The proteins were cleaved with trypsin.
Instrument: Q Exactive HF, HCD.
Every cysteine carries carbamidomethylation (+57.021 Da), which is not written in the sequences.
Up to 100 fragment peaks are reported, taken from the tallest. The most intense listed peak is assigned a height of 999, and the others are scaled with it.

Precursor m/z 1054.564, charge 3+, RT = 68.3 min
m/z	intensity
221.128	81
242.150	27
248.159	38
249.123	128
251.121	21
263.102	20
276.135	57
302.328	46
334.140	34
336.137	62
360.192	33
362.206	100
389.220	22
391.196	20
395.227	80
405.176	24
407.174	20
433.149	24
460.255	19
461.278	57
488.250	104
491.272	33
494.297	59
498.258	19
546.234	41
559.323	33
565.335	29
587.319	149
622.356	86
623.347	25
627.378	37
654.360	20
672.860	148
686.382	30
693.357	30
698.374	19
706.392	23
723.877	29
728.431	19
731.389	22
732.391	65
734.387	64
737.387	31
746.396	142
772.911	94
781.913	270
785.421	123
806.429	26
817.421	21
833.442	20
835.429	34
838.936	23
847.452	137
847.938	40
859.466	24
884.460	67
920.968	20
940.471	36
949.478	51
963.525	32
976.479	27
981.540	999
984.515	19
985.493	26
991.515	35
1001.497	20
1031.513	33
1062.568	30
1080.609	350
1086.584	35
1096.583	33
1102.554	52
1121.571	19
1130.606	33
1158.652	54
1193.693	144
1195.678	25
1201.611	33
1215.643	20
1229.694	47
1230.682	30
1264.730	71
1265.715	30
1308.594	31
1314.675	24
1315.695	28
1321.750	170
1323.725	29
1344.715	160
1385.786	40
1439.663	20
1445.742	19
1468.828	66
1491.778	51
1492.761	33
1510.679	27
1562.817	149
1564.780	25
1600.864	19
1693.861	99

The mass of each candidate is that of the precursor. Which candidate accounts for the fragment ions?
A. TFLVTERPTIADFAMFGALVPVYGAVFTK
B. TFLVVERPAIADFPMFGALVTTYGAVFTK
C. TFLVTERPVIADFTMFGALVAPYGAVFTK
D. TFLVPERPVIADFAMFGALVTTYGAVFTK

(A)
Compare the matched b and y ions: 27 for A, 10 for B, 10 for C and 11 for D.

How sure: secure, 99%
Assignments:
a2	221.128
internal GAL	242.150
y2	248.159
b2	249.123
internal DF	263.102
internal FGA	276.135
internal ADF	334.140
internal MFG	336.137
internal PVY	360.192
b3	362.206
internal FGAL	389.220
internal VYGA	391.196
y3	395.227
internal ADFA	405.176
internal AMFG	407.174
b4	461.278
internal PVYGA	488.250
y9^2	491.272
y4	494.297
internal PTIAD	498.258
y5	565.335
internal PVYGAV	587.319
y6	622.356
b12^2	672.860
b13-H2O^2	737.387
b13^2	746.396
b14-H2O^2	772.911
b14^2	781.913
y7	785.421
b16^2	920.968
b17-H2O^2	940.471
b17^2	949.478
y9-H2O	963.525
b18-NH3^2	976.479
y9	981.540
y10	1080.609
b10	1158.652
y11	1193.693
b11	1229.694
y12	1264.730
y13	1321.750
b12	1344.715
y14	1468.828
b13	1491.778
b14	1562.817
b15	1693.861